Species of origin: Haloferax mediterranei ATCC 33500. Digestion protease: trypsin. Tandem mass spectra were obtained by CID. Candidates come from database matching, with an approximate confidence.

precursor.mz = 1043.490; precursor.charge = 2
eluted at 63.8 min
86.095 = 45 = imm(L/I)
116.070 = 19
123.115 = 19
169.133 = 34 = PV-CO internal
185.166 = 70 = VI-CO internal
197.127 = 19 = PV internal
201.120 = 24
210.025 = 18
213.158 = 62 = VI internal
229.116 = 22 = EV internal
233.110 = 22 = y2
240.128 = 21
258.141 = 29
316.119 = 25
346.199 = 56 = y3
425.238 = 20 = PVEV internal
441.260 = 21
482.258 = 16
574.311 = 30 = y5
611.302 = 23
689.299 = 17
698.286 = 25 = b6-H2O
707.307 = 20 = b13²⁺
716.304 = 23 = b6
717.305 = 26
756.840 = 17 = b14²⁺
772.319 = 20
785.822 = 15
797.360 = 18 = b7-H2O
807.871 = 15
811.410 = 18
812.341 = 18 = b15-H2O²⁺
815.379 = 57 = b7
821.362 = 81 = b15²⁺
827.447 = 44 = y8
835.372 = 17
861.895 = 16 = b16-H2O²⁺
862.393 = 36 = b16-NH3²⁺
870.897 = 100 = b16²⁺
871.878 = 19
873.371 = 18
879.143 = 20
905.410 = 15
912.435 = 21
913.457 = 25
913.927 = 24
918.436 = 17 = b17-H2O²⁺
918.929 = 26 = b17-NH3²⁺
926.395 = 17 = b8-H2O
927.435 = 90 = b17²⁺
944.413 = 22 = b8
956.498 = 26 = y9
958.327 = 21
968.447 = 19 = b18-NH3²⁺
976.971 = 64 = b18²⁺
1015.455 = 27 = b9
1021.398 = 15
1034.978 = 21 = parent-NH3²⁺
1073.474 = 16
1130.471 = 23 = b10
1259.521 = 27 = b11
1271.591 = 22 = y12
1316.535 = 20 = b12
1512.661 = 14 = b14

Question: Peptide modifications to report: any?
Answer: No reportable modification.

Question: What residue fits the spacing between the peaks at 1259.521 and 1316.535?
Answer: The gap comes to 57.014. The residue that fits is glycine (G), residue mass 57.021.

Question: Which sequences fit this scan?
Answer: AEEKEEVEADEGPVEVIVD
Reliability: 99%